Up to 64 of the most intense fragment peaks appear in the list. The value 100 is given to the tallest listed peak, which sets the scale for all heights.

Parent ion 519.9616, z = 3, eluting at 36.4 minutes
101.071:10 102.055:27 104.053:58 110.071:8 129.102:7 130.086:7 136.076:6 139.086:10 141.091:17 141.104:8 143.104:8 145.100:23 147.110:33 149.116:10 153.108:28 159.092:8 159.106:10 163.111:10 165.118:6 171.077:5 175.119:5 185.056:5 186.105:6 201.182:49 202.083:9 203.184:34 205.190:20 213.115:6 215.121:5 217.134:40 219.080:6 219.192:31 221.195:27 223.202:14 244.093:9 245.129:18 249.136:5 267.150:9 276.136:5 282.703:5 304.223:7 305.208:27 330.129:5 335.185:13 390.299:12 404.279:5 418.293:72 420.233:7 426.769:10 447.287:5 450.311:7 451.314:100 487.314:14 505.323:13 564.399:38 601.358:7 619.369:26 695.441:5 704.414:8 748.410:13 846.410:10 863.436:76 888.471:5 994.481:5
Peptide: (itraq8)-LSNEDMLK(itraq8) (confidence 99%)
Mods: an iTRAQ 8-plex tag on the N-terminus and an iTRAQ 8-plex tag on K8 | Calculated monoisotopic mass: 1556.8694 Da | Error: -4.1 ppm | Bonds covered: 7 of 7 | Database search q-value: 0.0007 | Neutral mass: 1556.863 Da
Ion assignments: 451.314 -> y1 | 863.436 -> b5 | 418.293 -> b1 | 104.053 -> imm(M) | 217.134 -> internal-ML-28 | 564.399 -> y2 | 102.055 -> imm(E) | 619.369 -> b3 | 245.129 -> internal-ML | 487.314 -> b2-18 | 748.410 -> b4 | 505.323 -> b2 | 390.299 -> a1 | 846.410 -> b5-17 | 244.093 -> internal-NE | 202.083 -> internal-SN | 601.358 -> b3-18 | 282.703 -> y2^2+ | 695.441 -> y3 | 994.481 -> b6

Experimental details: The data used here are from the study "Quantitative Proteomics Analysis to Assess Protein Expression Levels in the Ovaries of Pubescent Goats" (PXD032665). Organism of origin: Capra hircus. Conditions of this sample: strain: Anhui white goat; material: ovary; itraq mix: prepubertal and pubertal ovaries. Proteins were subjected to digestion with trypsin. Acquired on Q Exactive HF.